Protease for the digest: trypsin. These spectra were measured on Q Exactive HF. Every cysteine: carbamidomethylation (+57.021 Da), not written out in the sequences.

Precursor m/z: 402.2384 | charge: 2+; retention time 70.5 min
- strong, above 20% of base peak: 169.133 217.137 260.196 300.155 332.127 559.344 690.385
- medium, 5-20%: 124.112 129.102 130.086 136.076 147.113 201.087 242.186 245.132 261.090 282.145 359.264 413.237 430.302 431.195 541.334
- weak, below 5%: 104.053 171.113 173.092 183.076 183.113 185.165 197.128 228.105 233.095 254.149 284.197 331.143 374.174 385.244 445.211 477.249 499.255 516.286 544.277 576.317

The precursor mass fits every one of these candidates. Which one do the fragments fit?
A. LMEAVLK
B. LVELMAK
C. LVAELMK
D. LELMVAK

A

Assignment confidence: 99%
Annotation: 104.053 (immonium M); 129.102 (y1-H2O); 130.086 (y1-NH3); 147.113 (y1); 171.113 (int. AV); 173.092 (int. EA-CO); 183.076 (int. EA-H2O); 201.087 (int. EA); 217.137 (a2); 233.095 (int. ME-CO); 242.186 (y2-H2O); 245.132 (b2); 260.196 (y2); 261.090 (int. ME); 282.145 (int. EAV-H2O); 284.197 (int. AVL); 300.155 (int. EAV); 332.127 (int. MEA); 359.264 (y3); 374.174 (b3); 413.237 (int. EAVL); 430.302 (y4); 431.195 (int. MEAV); 445.211 (b4); 516.286 (a5); 541.334 (y5-H2O); 544.277 (b5); 559.344 (y5); 690.385 (y6)